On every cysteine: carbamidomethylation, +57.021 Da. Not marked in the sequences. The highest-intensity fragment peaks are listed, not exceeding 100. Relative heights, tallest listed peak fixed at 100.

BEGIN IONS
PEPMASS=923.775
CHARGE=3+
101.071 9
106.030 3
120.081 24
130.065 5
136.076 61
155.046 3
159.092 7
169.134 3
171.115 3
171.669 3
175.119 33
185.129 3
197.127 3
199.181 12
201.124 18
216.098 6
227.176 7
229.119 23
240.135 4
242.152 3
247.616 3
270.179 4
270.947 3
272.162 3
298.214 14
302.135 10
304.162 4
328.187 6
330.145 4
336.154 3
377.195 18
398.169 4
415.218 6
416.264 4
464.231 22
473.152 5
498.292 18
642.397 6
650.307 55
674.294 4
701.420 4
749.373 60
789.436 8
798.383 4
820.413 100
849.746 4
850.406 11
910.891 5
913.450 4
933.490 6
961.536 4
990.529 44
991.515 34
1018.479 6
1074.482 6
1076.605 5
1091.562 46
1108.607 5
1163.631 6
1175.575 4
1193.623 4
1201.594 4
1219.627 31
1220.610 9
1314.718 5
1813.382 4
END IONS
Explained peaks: [(136.076, "imm. Y"), (159.092, "imm. W"), (171.115, "int GL"), (175.119, "y(1)+"), (185.129, "int IA"), (201.124, "a(2)+"), (216.098, "int TN"), (229.119, "b(2)+"), (242.152, "int GIA"), (270.179, "int VGL"), (272.162, "int TGI"), (328.187, "b(3)+"), (377.195, "y(3)+"), (464.231, "y(4)+"), (498.292, "b(5)+"), (650.307, "y(5)+"), (749.373, "y(6)+"), (820.413, "y(7)+"), (913.450, "b(8)+"), (933.490, "y(8)+"), (990.529, "y(9)+"), (1091.562, "y(10)+"), (1201.594, "y(12)-H2O+"), (1219.627, "y(12)+")]
Suggested sequence: VEVGLWNDCVTNYGATGIAVWSMAR (very high)
Intensity explained: 68% | Order not fixed by the main ion series: V1-E2, G4-L5, W6-D8, C9-Y13, G14-A15, M23-A24

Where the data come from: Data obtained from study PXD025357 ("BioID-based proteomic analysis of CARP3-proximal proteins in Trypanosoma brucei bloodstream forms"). The sample derives from Trypanosoma brucei. Experimental condition: material: cells; time: bloodstream form. Protease: trypsin. Measurements were performed with Q Exactive as the instrument. Processing: isotope clusters collapsed and converted to charge 1; other peaks left as measured.